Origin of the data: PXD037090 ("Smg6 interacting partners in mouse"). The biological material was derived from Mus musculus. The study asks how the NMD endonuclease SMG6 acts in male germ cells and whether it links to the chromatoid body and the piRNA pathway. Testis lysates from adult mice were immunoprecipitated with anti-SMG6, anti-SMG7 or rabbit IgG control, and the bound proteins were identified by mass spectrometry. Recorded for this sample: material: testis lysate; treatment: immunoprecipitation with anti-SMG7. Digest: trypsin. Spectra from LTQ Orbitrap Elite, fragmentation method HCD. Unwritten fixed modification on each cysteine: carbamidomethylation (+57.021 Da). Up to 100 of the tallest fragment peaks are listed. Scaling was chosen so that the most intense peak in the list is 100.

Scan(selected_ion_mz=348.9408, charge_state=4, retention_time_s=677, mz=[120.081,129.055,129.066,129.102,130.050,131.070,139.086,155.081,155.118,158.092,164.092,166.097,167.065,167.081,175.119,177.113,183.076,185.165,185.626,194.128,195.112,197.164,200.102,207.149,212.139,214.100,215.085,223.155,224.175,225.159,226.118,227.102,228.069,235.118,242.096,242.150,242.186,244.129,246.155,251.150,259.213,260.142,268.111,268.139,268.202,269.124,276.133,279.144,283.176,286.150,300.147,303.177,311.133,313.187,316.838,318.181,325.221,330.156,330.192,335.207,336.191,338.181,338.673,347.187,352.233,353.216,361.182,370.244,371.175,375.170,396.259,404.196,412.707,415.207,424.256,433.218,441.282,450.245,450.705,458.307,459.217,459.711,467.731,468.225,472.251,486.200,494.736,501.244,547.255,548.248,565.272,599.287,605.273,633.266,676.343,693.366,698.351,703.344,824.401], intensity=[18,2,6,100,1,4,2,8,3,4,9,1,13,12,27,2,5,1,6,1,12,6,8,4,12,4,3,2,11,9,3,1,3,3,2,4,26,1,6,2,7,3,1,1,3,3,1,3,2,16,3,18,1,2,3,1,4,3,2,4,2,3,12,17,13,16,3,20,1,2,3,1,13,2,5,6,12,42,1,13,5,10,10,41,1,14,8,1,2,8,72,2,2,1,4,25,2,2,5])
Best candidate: KLQAQMKDFQR
Probability: 0.99
Other possibilities: none
Modified residues: none | Elemental formula: C60H101N19O17S | Precursor error: -0.2 ppm | Bond coverage: 9 of 10 | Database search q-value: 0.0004 | Neutral mass: 1391.734 Da | Order not fixed by the main ion series: K1-L2
Peak identities: Imm-F (120.081); y1-NH3 (158.092); y1 (175.119); b3-NH3^2 (177.113); b3^2 (185.626); int. QA (200.102); b4-H2O^2 (212.139); b2-H2O (224.175); b2-NH3 (225.159); int. LQ (242.150); b2 (242.186); int. KD (244.129); int. MK (260.142); int. FQ (276.133); y2-NH3 (286.150); y2 (303.177); int. LQA (313.187); y5-H2O^2 (338.181); y5-NH3^2 (338.673); y5^2 (347.187); b3-H2O (352.233); b3-NH3 (353.216); b3 (370.244); int. MKD (375.170); y6-NH3^2 (404.196); y6^2 (412.707); b4-NH3 (424.256); y3-NH3 (433.218); b4 (441.282); y3 (450.245); y7-H2O^2 (467.731); y7-NH3^2 (468.225); b8^2 (472.251); y4-NH3 (548.248); y4 (565.272); y5-NH3 (676.343); y5 (693.366); y6 (824.401)